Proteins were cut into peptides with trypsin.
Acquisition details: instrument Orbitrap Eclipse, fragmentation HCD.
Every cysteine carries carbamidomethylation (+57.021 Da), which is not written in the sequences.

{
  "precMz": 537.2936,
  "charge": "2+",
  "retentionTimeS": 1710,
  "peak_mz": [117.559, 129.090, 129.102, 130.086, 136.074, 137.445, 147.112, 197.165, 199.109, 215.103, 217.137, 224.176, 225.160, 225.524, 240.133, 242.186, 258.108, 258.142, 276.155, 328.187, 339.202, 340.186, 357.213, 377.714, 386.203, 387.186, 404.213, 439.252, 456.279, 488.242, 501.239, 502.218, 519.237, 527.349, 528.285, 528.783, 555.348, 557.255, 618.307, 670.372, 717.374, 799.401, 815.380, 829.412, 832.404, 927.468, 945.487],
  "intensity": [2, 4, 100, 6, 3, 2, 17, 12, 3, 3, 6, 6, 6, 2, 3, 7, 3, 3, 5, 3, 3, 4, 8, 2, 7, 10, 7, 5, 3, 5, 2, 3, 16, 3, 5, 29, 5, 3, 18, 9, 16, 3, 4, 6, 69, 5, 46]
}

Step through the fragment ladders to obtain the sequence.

The uncharged mass of the precursor at m/z 537.2936 (2+) is 1072.573 Da.

y ladder, starting at 19.018 for water plus a proton, read from the C-terminus:
y1 147.112: +128.094 = K
y2 276.155: +129.043 = E
y3 404.213: +128.058 = Q
y4 519.237: +115.024 = D
y5 618.307: +99.070 = V
y6 717.374: +99.067 = V
y7 832.404: +115.030 = D
y8 945.487: +113.083 = L/I
Beyond the last y ion, up to the whole peptide (MH+): 128.09 = K

The b ions, taken from the N-terminus, build up from a proton (1.007):
b2 242.186: +241.179 = a gap consistent with K + L/I
b3 357.213: +115.027 = D
b4 456.279: +99.066 = V
b5 555.348: +99.069 = V
b6 670.372: +115.024 = D
b8 927.468: +257.096 = a gap consistent with C(+57.02) + P, or E + Q
From the last b ion up to MH+ less water: 128.10 = K

We match the spectrum to KLDVVDQEK, calculated mass 1072.576 Da. Caveat: nothing in these steps tells L from I.

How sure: 0.99
Labelled peaks: 129.10 is y1-H2O, 130.09 is y1-NH3, 147.11 is y1, 215.10 is int. DV, 224.18 is b2-H2O, 225.16 is b2-NH3, 242.19 is b2, 258.11 is int. QE, 258.14 is y2-H2O, 276.16 is y2, 328.19 is int. LDV, 339.20 is b3-H2O, 340.19 is b3-NH3, 357.21 is b3, 386.20 is y3-H2O, 387.19 is y3-NH3, 404.21 is y3, 439.25 is b4-NH3, 456.28 is b4, 502.22 is y4-NH3, 519.24 is y4, 528.29 is precursor-H2O++, 528.78 is precursor-NH3++, 555.35 is b5, 618.31 is y5, 670.37 is b6, 717.37 is y6, 815.38 is y7-NH3, 832.40 is y7, 927.47 is b8, 945.49 is y8